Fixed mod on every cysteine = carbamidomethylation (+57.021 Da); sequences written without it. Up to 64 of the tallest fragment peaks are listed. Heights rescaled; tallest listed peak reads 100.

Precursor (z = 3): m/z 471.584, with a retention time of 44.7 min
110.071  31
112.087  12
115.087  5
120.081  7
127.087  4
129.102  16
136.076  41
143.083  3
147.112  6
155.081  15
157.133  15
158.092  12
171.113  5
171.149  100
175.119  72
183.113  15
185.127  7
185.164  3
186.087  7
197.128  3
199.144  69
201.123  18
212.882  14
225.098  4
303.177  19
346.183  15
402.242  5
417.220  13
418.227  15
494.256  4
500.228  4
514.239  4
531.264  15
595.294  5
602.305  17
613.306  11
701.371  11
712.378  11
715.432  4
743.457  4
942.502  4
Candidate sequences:
  GAHSFLVVANAGNR 99%
Modifications: none
Formula: C61H97N21O18
Calculated mass: 1411.7320 Da
Share of listed intensity explained: 37%
Cleavages seen: 8 of 13
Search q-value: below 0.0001
Precursor neutral mass: 1411.730 Da
Order taken from the database: G1-F5, G12-N13
Labelled peaks: 110.071 = immonium H, 112.087 = immonium R-NH3, 120.081 = immonium F, 158.092 = y1-NH3, 175.119 = y1, 346.183 = y3, 417.220 = y4, 500.228 = b5, 514.239 = y5-NH3, 531.264 = y5, 595.294 = b6-H2O, 602.305 = y6, 613.306 = b6, 701.371 = y7, 712.378 = b7

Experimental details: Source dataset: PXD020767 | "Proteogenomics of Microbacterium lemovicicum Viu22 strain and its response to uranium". The sample material stems from Microbacterium sp. LEw-1055. Sample conditions: strain: Viu22. Proteins were cut into peptides with trypsin. Acquisition was done on Q Exactive HF.